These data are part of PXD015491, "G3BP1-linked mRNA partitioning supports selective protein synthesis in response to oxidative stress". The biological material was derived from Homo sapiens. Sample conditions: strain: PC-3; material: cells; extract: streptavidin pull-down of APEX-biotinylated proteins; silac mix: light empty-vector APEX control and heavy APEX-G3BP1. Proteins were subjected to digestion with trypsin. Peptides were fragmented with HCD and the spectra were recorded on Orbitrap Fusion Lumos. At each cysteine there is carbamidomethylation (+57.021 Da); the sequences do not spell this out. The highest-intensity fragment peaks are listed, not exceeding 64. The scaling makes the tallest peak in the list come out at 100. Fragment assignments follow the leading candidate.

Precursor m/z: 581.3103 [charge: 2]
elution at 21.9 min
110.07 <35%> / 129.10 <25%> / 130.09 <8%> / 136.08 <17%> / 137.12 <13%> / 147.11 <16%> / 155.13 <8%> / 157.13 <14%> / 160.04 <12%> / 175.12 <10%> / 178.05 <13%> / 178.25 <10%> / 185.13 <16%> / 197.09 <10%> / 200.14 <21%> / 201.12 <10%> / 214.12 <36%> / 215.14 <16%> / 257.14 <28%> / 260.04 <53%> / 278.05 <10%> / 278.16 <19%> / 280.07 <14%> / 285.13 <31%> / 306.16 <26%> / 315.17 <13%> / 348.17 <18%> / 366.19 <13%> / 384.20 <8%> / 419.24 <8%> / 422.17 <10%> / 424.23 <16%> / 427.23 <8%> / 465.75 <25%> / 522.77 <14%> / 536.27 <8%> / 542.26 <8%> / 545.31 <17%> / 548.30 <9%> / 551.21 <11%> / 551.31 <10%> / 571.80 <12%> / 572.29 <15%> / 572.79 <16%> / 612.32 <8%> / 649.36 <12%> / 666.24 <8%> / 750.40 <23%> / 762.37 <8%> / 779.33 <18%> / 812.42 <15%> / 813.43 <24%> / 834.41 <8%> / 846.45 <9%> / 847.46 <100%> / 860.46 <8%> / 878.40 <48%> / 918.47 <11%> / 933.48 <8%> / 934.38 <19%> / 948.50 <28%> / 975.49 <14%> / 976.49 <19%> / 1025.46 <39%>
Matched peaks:
847.46 → y7
214.12 → b2
948.50 → y8
465.75 → y8-H2O 2+
750.40 → y6
136.08 → immonium Y
424.23 → y7 2+
185.13 → y1
522.77 → y9-H2O 2+
315.17 → b3
649.36 → y5
197.09 → b2-NH3
548.30 → y4
Assignment: VNTPTTTVYR[Label:13C(6)15N(4)] - 99%
Elemental formula: C44[13C]6H82N10[15N]4O17
Theoretical neutral mass: 1160.6065 Da
Mass error: -0.4 ppm
Share of listed intensity explained: 28%
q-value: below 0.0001
Source protein: Threonine--tRNA ligase 1, cytoplasmic (TARS1, P26639)
Taxon: Homo sapiens
Precursor neutral mass: 1160.606 Da
Order taken from the database: V1-N2, T7-Y9